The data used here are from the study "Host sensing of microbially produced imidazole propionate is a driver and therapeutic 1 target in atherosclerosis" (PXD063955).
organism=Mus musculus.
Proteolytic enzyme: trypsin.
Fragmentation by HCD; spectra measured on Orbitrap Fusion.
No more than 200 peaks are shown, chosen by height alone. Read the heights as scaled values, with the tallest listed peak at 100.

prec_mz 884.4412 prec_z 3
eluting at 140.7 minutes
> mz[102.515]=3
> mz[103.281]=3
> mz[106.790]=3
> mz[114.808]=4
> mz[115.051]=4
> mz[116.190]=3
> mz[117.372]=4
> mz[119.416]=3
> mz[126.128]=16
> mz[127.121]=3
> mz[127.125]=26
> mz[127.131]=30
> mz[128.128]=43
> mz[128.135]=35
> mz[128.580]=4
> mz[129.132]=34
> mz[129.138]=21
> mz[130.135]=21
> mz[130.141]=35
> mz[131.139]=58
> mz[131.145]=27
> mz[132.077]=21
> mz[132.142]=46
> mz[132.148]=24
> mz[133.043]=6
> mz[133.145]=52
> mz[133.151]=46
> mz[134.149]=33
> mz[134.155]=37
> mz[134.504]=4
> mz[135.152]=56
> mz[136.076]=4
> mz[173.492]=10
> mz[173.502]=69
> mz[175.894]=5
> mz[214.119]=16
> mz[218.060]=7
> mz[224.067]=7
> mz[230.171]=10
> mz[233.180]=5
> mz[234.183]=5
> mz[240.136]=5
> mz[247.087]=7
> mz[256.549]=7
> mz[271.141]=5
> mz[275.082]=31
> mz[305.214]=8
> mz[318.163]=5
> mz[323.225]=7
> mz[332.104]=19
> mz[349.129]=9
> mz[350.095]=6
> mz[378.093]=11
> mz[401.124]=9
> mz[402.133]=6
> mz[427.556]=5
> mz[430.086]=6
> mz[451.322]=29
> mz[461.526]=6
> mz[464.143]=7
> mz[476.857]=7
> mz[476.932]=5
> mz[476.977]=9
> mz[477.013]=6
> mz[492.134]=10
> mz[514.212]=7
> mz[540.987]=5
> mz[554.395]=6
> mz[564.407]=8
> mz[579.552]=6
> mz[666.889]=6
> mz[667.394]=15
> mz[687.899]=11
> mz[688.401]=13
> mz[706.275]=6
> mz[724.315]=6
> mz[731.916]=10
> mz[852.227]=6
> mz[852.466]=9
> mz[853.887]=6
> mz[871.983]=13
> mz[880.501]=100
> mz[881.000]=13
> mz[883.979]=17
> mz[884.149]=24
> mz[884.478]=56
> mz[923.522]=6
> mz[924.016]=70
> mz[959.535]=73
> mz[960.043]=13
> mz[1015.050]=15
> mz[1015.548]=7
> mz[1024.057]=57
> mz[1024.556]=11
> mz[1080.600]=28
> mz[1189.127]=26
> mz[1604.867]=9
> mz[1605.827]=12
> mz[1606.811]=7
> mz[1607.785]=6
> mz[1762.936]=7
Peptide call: NC(cam)GC(cam)LEASPSLEQLREENLK(tmtpro)
ID confidence: near certain
Competing matches: none found
Mods: carbamidomethylation on C2, carbamidomethylation on C4 and a TMTpro tag on K20 | Error: +0.1 ppm | Explained intensity: 70% | From protein: Arginine--tRNA ligase, cytoplasmic (Rars1, Q9D0I9) | Residues: 31-50 | Protein's organism: Mus musculus | Measured neutral mass: 2650.302 Da | Order not shown by the fragments: N1-C2, P9-L11, Q13-N18
Ion assignments: [(451.322, "y1 +K(tmtpro)"), (564.407, "y2 +L"), (667.394, "y8^2"), (731.916, "y9^2 +E"), (880.501, "y12^2 +PSL"), (924.016, "y13^2 +S"), (959.535, "y14^2 +A"), (1024.057, "y15^2 +E"), (1080.600, "y16^2 +L"), (1189.127, "y18^2 +GC(cam)"), (275.082, "b2 +NC(cam)"), (332.104, "b3 +G"), (492.134, "b4 +C(cam)"), (871.983, "y12-NH3^2"), (1015.050, "y15-H2O^2"), (247.087, "a2"), (464.143, "a4"), (218.060, "C(cam)G internal"), (378.093, "C(cam)GC(cam) internal"), (133.043, "immonium C(cam)"), (305.214, "whole tag"), (126.128, "reporter ion"), (127.121, "reporter ion"), (127.125, "reporter ion"), (127.131, "reporter ion"), (128.128, "reporter ion"), (128.135, "reporter ion"), (129.132, "reporter ion"), (129.138, "reporter ion"), (130.135, "reporter ion"), (130.141, "reporter ion"), (131.139, "reporter ion"), (131.145, "reporter ion"), (132.142, "reporter ion"), (132.148, "reporter ion"), (133.145, "reporter ion"), (133.151, "reporter ion"), (134.149, "reporter ion"), (134.155, "reporter ion"), (135.152, "reporter ion"), (881.000, "y12^2+i"), (960.043, "y14^2+i"), (1015.548, "y15-H2O^2+i"), (1024.556, "y15^2+i")]